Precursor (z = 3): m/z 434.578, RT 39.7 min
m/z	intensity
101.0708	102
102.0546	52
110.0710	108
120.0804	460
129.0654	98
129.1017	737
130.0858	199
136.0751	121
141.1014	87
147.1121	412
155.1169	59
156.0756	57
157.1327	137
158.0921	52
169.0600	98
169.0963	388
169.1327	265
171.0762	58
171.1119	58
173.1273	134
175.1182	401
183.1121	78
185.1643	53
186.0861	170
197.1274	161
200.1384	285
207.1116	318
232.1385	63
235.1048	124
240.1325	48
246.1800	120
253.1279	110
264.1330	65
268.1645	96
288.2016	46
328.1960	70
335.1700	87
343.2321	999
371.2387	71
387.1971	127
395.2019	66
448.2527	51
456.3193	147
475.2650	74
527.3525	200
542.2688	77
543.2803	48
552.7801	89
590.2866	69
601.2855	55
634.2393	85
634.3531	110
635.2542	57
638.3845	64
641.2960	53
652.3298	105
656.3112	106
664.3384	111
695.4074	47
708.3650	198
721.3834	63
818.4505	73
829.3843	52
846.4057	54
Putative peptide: AKQFDGQAIPVK 99%
Molecular formula: C59H96N16O17; Calculated monoisotopic mass: 1300.7139 Da; Backbone bonds with an ion: 9 of 11; From protein: Dual-specificity RNA methyltransferase RlmN (rlmN, Q9KTX3); Position in protein: 360-371; Taxon: Vibrio cholerae; Observed mass: 1300.712 Da
Assignments:
| m/z | ion |
|---|---|
| 343.2321 | y3 |
| 129.1017 | y1-H2O |
| 120.0804 | imm F |
| 147.1121 | y1 |
| 200.1384 | b2 |
| 527.3525 | y5 |
| 130.0858 | y1-NH3 |
| 456.3193 | y4 |
| 246.1800 | y2 |
| 101.0708 | imm Q |
| 183.1121 | b2-NH3 |
| 475.2650 | b4 |
| 328.1960 | b3 |
| 590.2866 | b5 |
| 638.3845 | y6-NH3 |
| 846.4057 | b8 |
| 829.3843 | b8-NH3 |
| 543.2803 | y10-NH3^2 |
| 695.4074 | y7-NH3 |

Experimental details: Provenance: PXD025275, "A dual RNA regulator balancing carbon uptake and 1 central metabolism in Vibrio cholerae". The sample was taken from Vibrio cholerae O1 biovar El Tor str. N16961. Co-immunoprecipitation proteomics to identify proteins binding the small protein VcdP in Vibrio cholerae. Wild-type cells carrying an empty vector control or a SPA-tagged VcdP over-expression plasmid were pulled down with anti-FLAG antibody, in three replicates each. Peptides were produced with trypsin as the protease. Instrument: Q Exactive Plus (fragmentation by HCD).